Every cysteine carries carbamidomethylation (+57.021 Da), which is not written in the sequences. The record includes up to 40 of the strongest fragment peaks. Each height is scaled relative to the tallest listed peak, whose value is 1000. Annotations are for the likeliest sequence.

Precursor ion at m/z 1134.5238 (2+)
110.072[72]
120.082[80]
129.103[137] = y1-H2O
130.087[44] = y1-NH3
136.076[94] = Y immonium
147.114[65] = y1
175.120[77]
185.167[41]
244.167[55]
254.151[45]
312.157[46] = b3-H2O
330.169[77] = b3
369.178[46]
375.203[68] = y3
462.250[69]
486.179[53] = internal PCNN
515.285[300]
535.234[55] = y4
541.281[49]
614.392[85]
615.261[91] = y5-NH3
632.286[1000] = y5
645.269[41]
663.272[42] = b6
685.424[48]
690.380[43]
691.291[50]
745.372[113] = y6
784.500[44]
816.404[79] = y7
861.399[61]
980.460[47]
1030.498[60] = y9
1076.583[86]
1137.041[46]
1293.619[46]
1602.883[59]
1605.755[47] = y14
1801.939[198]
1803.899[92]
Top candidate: LTDMDSPSEYVDVAIPCNNK 0.90
Modified residues: only the fixed ones
Calculated monoisotopic mass: 2267.0086 Da
Explained intensity: 54%
Backbone bonds with an ion: 9 of 19
Protein match: Small ribosomal subunit protein uS2 (RPS0, O42817)
Precursor neutral mass: 2267.033 Da

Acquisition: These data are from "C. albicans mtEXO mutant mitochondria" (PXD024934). The sample material stems from Candida albicans. Conditions of this sample: material: isolated mitochondria; extract: FASP trypsin digest. Enzyme used for proteolysis: trypsin. Mass spectrometer LTQ Orbitrap Elite, fragmentation HCD.